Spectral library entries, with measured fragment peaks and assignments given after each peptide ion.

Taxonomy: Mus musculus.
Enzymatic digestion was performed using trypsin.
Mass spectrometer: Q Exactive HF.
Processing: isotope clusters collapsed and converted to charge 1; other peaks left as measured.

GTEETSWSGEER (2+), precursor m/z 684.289
{129.1027, 1.00}
{577.2593, 0.75} (y5)
{951.4184, 0.74} (y8)
{1366.7281, 0.73}
{850.3710, 0.70} (y7)
{1139.5610, 0.58}
{763.3387, 0.47} (y6)
{343.2096, 0.39}
{175.1194, 0.37} (y1)
{270.1090, 0.37} (b3-18)
{795.4093, 0.32}
{1080.4614, 0.32} (y9)
{141.0662, 0.30} (b2-18)
{304.1622, 0.27} (y2)
{1366.6749, 0.26}
{102.0556, 0.23} (E immonium)
{259.0931, 0.22} (int EE)
{1067.5231, 0.22}
{794.4066, 0.21}
{490.2259, 0.21} (y4)
{1170.6803, 0.19}
{159.0769, 0.19} (b2)
{131.0819, 0.16} (a2)
{240.1346, 0.16}
{908.4952, 0.14}
{241.0825, 0.14} (int EE-18)
{359.0292, 0.13}
{231.0982, 0.13} (int TE)
{213.0875, 0.12} (int TE-18)
{136.0761, 0.12}
{187.1082, 0.12}
{159.1133, 0.12}
{147.1132, 0.11}
{157.1339, 0.10}
{113.0716, 0.10}
{189.0875, 0.09} (int TS)
{692.3589, 0.09}
{342.1299, 0.09}
{715.4105, 0.09}
{130.0867, 0.08}
{232.0755, 0.08}
{480.2687, 0.08}
{1138.5568, 0.08}
{417.1623, 0.08} (b4)
{634.8325, 0.08}
{1062.4513, 0.08} (y9-18)
{1237.6313, 0.07}
{300.1199, 0.07}
{110.0719, 0.07}
{1191.4949, 0.07} (y10-18)
{907.4929, 0.07}
{244.1661, 0.06}
{183.1496, 0.06}
{1209.5066, 0.06} (y10)
{185.1289, 0.06}
{228.1711, 0.06}
{141.1027, 0.06}
{288.1198, 0.06} (b3)
{544.3304, 0.05}
{1302.6696, 0.05}
{331.1445, 0.05}
{667.3510, 0.04}
{159.0920, 0.04} (W immonium)
{169.0977, 0.04}
Confidence in the match: confident